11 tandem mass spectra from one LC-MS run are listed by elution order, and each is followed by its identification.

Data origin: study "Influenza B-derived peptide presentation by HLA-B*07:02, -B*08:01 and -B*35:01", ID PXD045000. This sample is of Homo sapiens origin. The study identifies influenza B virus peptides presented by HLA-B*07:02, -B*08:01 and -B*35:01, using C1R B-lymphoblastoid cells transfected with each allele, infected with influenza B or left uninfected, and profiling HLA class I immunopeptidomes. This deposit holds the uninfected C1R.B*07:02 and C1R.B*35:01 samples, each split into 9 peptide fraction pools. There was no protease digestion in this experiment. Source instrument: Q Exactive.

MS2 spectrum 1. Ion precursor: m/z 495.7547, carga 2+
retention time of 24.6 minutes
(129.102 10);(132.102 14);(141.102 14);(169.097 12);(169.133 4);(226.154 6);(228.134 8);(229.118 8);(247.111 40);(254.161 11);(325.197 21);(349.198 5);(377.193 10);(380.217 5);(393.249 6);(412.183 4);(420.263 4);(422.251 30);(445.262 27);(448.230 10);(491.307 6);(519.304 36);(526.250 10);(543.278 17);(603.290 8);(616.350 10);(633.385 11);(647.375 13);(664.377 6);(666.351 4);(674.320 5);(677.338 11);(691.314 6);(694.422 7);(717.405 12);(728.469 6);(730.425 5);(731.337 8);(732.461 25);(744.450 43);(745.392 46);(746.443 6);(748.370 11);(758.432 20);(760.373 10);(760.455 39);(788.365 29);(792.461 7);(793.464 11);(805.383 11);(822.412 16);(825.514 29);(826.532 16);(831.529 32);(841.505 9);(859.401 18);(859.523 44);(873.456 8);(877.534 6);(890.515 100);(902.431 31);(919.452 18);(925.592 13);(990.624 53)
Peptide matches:
#1 APAAHPEGQL (0.99)
What each peak is:
y9-NH3	902.431
y9	919.452
b9	859.401
y5	543.278
y8	822.412
y1	132.102
a2	141.102
b2	169.097
y8-NH3	805.383
y5-NH3	526.250
b5	448.230
b8	731.337
b7	674.320
Likely co-fragmented peptide: RPAPPPEQV, charge 2, m/z 495.77; its peaks: b2 254.161, b3 325.197, b4 422.251, b5 519.304, b8 873.456

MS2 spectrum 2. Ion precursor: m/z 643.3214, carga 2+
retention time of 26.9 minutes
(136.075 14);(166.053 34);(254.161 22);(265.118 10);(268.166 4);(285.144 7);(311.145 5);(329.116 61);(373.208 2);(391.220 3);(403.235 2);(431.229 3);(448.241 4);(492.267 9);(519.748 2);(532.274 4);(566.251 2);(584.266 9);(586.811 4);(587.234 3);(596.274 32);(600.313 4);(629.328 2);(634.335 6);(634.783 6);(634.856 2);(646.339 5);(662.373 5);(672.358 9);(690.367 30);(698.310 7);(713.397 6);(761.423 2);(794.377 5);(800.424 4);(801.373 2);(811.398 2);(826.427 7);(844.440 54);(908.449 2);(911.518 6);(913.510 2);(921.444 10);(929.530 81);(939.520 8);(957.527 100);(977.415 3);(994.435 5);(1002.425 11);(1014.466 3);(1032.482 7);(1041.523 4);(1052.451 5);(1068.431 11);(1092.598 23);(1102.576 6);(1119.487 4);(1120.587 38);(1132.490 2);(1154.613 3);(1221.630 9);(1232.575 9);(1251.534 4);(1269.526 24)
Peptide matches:
#1 RPHTPTPGIYM[Oxidation] (0.99)
What each peak is:
b9	957.527
a9	929.530
y2	329.116
b8	844.440
b10	1120.587
y1	166.053
y5	596.274
b6	690.367
a10	1092.598
b2	254.161
Y immonium	136.075
y2-CH4SO	265.118
b6-H2O	672.358
b4	492.267
b9-H2O	939.520
b8-H2O	826.427
y9	1032.482
b10-H2O	1102.576
a6	662.373
y7	794.377
int(PGI)	268.166
y5-CH4SO	532.274
int(PGIY)	431.229
y9-H2O	1014.466
b3	391.220
b3-H2O	373.208
int(PTPGIY)	629.328

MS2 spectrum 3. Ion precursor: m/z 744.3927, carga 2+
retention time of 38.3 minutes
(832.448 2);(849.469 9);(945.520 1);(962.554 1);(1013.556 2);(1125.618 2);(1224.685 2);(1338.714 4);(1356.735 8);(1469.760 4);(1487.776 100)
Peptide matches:
#1 LPRRPNDIYVNM (0.90)
What each peak is:
precursor	1487.776
b7	849.469
b9	1125.618
b10	1224.685
b7-NH3	832.448
b8	962.554
b8-NH3	945.520

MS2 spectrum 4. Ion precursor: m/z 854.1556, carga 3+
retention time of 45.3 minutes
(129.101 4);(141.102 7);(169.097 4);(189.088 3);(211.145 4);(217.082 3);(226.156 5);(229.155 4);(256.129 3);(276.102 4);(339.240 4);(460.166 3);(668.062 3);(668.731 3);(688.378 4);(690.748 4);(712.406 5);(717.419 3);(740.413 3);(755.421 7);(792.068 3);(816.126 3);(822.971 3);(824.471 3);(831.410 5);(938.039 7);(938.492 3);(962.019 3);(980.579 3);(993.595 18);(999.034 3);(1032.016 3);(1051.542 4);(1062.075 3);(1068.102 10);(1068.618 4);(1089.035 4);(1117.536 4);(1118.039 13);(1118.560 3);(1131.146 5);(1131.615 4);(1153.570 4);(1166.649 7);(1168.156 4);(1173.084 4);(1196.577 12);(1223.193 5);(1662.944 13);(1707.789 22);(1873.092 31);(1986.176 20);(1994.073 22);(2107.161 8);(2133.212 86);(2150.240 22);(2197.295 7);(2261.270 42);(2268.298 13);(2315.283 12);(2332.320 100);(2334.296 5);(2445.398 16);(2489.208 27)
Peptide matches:
#1 LPKPPKPVSKMRMATPLLM[Oxidation]QALP (0.90)
What each peak is:
b21	2332.320
b19	2133.212
b20	2261.270
b17	1873.092
b18	1986.176
b18 2+	993.595
b22	2445.398
b21-CH4SO	2268.298
b15	1662.944
b21-NH3	2315.283
y19-H2O	2107.161
b21 2+	1166.649
b22 2+	1223.193
int(PK)	226.156
b20 2+	1131.146
int(M[Oxidation]Q)	276.102
y2	229.155
b2	211.145
b3	339.240
y6	688.378
b15-H2O 2+	822.971

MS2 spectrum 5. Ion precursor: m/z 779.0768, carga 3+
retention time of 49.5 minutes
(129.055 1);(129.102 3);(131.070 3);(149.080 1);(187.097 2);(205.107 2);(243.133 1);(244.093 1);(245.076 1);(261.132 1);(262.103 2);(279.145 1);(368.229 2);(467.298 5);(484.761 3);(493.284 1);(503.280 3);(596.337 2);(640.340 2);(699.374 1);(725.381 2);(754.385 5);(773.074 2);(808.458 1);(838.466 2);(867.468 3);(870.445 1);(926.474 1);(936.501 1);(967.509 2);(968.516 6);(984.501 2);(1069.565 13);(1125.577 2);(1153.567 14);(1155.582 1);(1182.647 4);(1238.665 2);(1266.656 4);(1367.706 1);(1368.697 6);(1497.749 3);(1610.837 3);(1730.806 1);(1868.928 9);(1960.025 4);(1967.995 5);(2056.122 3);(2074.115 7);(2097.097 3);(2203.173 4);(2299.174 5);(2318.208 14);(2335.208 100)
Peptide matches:
#1 [Gln->pyro-Glu]-QKKVEELEGEITTLNHKLQD (0.99)
What each peak is:
precursor	2335.208
b10	1153.567
y9	1069.565
y16	1868.928
b18	2074.115
y8	968.516
y6	754.385
y17	1967.995
b4	467.298
b11	1266.656
y10	1182.647
y7	867.468
b18-H2O	2056.122
y14	1610.837
y8 2+	484.761
y13	1497.749
y4	503.280
y5	640.340
y17 2+	984.501
a11	1238.665
b6	725.381
precursor-H2O 3+	773.074
b3	368.229
y2	262.103
b7	838.466
b5	596.337
a10	1125.577
b8	967.509
y2-H2O	244.093
y15 2+	870.445
y2-NH3	245.076
int(EL)	243.133
b12	1367.706
int(LNHK)	493.284

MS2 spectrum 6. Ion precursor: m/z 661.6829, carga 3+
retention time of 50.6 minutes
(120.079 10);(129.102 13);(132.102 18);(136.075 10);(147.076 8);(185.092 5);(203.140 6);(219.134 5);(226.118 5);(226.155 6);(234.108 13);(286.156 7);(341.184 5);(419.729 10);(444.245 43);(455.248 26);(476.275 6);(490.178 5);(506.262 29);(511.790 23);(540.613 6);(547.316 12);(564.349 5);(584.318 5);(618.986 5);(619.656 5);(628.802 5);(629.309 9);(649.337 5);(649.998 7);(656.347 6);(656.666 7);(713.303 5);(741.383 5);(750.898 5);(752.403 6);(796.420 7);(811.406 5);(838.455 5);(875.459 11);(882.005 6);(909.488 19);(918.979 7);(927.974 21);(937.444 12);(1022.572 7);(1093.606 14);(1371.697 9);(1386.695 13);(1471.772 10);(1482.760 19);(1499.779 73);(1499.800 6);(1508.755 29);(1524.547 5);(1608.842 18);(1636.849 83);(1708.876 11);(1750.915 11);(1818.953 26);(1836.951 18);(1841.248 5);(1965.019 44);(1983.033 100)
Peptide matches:
#1 KPDENEVRTLFGLHLSQ (0.95)
What each peak is:
precursor	1983.033
b14	1636.849
b13	1499.779
b16-H2O	1818.953
y16 2+	927.974
b13-NH3	1482.760
b16	1836.951
a14	1608.842
b12	1386.695
y2	234.108
b15 2+	875.459
F immonium	120.079
y1	147.076
b16 2+	918.979
b2	226.155
b11-H2O 2+	656.347
b6	713.303
b3	341.184
b13-H2O 2+	741.383

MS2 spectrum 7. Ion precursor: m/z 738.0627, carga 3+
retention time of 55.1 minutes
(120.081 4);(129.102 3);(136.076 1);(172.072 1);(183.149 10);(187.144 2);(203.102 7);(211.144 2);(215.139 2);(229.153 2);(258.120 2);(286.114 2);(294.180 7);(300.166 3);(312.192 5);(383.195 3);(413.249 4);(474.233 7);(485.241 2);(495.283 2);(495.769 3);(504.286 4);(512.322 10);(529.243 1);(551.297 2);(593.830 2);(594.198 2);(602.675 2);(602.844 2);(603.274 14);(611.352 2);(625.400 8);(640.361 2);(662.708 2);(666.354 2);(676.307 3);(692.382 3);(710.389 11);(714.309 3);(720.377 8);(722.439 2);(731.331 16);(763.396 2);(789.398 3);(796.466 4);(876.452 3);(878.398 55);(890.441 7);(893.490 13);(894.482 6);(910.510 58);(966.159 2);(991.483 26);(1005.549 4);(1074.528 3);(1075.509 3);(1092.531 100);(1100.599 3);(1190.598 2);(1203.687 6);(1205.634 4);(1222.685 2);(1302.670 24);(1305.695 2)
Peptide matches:
#1 NGKLVINGNPITIFQERDPS (0.99)
What each peak is:
y9	1092.531
b9	910.510
y7	878.398
y8	991.483
y11	1302.670
y6	731.331
y5	603.274
b9-NH3	893.490
b5	512.322
int(PI-CO)	183.149
b6	625.400
y2	203.102
y4	474.233
int(PIT-H2O)	294.180
b12-H2O	1203.687
int(PIT)	312.192
b10 2+	504.286
b8	796.466
b4	413.249
F immonium	120.081
b18 2+	1005.549
b3	300.166
y9-NH3	1075.509
y6-NH3	714.309
b10-NH3 2+	495.769
y9-H2O	1074.528
int(PI)	211.144
int(IT-CO)	187.144
b12-NH3 2+	602.844
b12 2+	611.352
int(NGN)	286.114
b10-H2O 2+	495.283
int(IT)	215.139
b2	172.072

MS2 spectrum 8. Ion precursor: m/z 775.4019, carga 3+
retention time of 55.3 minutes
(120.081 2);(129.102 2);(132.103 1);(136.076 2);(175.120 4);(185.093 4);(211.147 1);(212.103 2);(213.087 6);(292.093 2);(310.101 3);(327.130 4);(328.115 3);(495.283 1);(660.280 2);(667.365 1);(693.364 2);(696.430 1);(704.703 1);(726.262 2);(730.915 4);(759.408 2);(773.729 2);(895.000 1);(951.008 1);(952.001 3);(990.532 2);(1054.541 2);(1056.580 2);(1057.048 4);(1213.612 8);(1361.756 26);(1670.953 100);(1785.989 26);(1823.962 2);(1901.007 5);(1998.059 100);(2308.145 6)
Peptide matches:
#1 DPNPDDPLVPEIARIYKTDR (0.90)
What each peak is:
y17	1998.059
y14	1670.953
y11	1361.756
y15	1785.989
b2	213.087
y16	1901.007
y1	175.120
y12 2+	730.915
b3	327.130
a2	185.093
int(PDD)	328.115
b3-NH3	310.101
int(PN)	212.103
y17-H2O 2+	990.532
Y immonium	136.076
y18 3+	704.703
y16 2+	951.008

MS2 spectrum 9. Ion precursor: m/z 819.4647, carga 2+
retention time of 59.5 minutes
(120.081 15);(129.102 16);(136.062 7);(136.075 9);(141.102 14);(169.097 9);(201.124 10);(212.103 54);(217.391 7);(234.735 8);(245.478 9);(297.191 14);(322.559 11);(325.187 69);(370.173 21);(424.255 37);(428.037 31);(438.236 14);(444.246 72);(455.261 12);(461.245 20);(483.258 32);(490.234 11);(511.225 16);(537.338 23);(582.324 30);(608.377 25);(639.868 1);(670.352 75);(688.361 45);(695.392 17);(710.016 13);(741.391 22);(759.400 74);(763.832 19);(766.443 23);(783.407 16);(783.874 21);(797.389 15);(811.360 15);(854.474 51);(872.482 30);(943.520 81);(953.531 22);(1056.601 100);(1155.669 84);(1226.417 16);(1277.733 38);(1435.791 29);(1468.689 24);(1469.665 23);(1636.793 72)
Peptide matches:
#1 ASPNIVIALAGNKADLA (0.99)
What each peak is:
y11	1056.601
y12	1155.669
y10	943.520
y7-H2O	670.352
y8	759.400
int(PNI)	325.187
int(PN)	212.103
y9-H2O	854.474
y7	688.361
int(PNIV)	424.255
b5	483.258
y9	872.482
b6	582.324
b15	1435.791
int(PNIVIA)	608.377
b8	766.443
int(PNIVI)	537.338
y8-H2O	741.391
b4	370.173
a5	455.261

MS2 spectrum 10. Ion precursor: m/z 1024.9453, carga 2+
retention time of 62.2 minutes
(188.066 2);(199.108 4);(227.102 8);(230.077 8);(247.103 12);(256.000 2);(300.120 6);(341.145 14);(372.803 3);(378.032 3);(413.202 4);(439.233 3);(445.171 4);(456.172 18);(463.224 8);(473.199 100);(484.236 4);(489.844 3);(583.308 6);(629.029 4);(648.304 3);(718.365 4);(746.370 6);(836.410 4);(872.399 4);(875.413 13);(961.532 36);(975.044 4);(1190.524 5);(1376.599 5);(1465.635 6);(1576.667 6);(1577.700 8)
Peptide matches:
#1 YPSDIAVEWESNGQPENN (0.90)
What each peak is:
y4	473.199
y4-NH3	456.172
int(PEN)	341.145
b8	875.413
y2	247.103
int(PE)	227.102
y2-NH3	230.077
b7	746.370
int(PSDIAV)	583.308
int(PSD)	300.120
b10	1190.524
int(PSDIA)	484.236
int(PSDI)	413.202
int(PE-CO)	199.108
b4-H2O	445.171

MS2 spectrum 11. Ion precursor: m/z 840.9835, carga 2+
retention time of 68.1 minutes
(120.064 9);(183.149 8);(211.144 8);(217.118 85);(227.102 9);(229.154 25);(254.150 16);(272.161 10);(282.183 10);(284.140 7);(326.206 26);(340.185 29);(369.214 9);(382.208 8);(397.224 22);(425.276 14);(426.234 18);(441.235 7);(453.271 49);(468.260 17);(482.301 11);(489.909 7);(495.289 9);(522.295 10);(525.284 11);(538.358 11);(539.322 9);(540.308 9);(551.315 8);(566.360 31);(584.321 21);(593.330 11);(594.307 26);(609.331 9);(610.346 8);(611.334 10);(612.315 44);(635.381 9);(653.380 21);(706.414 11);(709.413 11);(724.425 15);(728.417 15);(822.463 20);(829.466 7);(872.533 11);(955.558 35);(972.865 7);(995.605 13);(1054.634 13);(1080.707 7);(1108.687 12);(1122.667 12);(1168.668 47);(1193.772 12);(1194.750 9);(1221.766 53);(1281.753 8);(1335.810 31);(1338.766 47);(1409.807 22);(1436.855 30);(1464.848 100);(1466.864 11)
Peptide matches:
#1 GTIAGLNVLRIINEPT (0.99)
What each peak is:
b14	1464.848
y2	217.118
b12	1221.766
y12	1338.766
y10	1168.668
y8	955.558
b13	1335.810
a14	1436.855
y13	1409.807
b9-NH3	822.463
b3-H2O	254.150
b14-NH3 2+	724.425
y9	1054.634
b10	995.605
b11	1108.687
a12	1193.772
b3	272.161
b7-H2O	609.331
int(EP)	227.102
y1	120.064
b6-H2O	495.289
b5-H2O	382.208
y11	1281.753